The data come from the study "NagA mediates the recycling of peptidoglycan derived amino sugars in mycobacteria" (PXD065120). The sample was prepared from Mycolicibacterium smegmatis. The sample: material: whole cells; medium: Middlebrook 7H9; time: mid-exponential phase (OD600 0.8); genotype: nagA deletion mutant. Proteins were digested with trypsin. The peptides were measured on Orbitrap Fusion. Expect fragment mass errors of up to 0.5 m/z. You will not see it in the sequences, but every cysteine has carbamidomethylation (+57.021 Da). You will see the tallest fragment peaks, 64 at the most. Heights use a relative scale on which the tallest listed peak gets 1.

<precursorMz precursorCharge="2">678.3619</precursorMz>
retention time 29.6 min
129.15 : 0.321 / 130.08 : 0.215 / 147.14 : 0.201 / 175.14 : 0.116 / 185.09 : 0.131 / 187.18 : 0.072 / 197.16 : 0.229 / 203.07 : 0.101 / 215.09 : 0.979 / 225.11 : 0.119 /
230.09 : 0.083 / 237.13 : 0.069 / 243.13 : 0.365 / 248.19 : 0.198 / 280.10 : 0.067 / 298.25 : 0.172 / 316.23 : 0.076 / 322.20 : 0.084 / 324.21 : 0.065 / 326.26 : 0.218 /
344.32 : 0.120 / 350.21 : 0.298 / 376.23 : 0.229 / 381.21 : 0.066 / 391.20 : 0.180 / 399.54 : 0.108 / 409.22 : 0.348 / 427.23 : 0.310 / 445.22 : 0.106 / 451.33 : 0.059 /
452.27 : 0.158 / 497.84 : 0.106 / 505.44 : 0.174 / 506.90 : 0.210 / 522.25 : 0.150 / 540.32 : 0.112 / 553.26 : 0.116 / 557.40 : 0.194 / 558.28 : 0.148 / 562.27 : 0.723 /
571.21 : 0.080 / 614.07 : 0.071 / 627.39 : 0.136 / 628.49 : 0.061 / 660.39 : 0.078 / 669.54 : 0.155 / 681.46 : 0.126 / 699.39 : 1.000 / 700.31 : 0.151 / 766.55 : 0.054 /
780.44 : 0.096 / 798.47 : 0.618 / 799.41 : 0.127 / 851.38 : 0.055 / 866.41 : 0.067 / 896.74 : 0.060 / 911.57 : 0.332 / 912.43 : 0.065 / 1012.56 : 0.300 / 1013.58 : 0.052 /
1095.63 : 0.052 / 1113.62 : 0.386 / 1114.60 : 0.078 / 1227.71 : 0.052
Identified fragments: 699.39 = y7; 215.09 = a2; 562.27 = y6; 798.47 = y8; 1113.62 = y11; 243.13 = b2; 911.57 = y9; 129.15 = y1-H2O; 427.23 = b4-H2O; 1012.56 = y10; 350.21 = y7^2; 376.23 = y4; 326.26 = b3-H2O; 506.90 = y10^2; 147.14 = y1; 248.19 = y2; 557.40 = y11^2; 505.44 = y5; 669.54 = prec-H2O^2; 700.31 = y7 isotope; 799.41 = y8 isotope; 681.46 = y7-H2O; 344.32 = b3; 225.11 = b2-H2O; 540.32 = b5-H2O; 497.84 = y10-H2O^2; 445.22 = b4; 780.44 = y8-H2O; 230.09 = y2-H2O; 1114.60 = y11 isotope; 316.23 = a3; 614.07 = y12^2; 912.43 = y9 isotope; 851.38 = b8; 766.55 = a7; 1095.63 = y11-H2O; 1013.58 = y10 isotope
Leading candidate: ELTTLVHGEGATK
ID confidence: 0.99
Alternatives: none in contention
Molecular formula: C58H98N16O21 | Theoretical neutral mass: 1354.7092 Da | Precursor error: +0.0 ppm | Bond coverage: 11 of 12 | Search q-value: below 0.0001 | Protein's organism: Mycolicibacterium smegmatis